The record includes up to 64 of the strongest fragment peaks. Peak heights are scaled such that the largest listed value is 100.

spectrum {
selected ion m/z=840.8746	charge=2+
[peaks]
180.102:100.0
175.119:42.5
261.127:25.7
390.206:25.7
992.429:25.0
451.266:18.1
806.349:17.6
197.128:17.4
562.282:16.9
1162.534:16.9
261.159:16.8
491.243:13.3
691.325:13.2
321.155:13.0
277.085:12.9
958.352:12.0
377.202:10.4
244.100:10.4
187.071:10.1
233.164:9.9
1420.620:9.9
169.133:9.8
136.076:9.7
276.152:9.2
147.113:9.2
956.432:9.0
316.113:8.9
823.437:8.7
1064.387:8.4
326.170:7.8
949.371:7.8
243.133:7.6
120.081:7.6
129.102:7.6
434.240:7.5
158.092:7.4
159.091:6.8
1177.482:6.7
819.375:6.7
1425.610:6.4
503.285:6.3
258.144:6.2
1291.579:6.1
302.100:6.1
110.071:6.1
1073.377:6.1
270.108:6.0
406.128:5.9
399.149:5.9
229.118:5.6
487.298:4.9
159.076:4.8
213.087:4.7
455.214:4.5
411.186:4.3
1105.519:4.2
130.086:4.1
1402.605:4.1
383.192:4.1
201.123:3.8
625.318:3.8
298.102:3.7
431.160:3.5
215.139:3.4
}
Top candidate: LM[Oxidation]EEGLWDEANTEK
Est. probability: 0.99
Explained intensity: 36%
Cleavages seen: 12 of 13
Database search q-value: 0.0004
Measured neutral mass: 1679.735 Da
Peaks accounted for: 147.11 y1; 276.15 y2; 377.20 y3; 491.24 y4; 562.28 y5; 691.33 y6; 806.35 y7; 992.43 y8; 1105.52 y9; 1162.53 y10; 1291.58 y11; 1420.62 y12; 261.13 b2; 129.10 y1-18; 130.09 y1-17; 258.14 y2-18; 1402.61 y12-18; 197.13 b2-64; 326.17 b3-64; 455.21 b4-64; 625.32 b6-64; 298.10 internal-EEG-18; 316.11 internal-EEG; 406.13 internal-M[Oxidation]EE; 159.09 imm W

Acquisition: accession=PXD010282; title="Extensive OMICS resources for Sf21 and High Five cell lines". The study covers Spodoptera frugiperda and Trichoplusia ni. Conditions of this sample: strain: Sf21; material: cells; extract: tryptic peptides, high pH reversed-phase prefractionated; method: MaxQuant Andromeda peak list, HCD FTMS. The digesting enzyme was trypsin. Peaks come from MaxQuant's processed lists, in which most multiply charged fragments are given as 1+.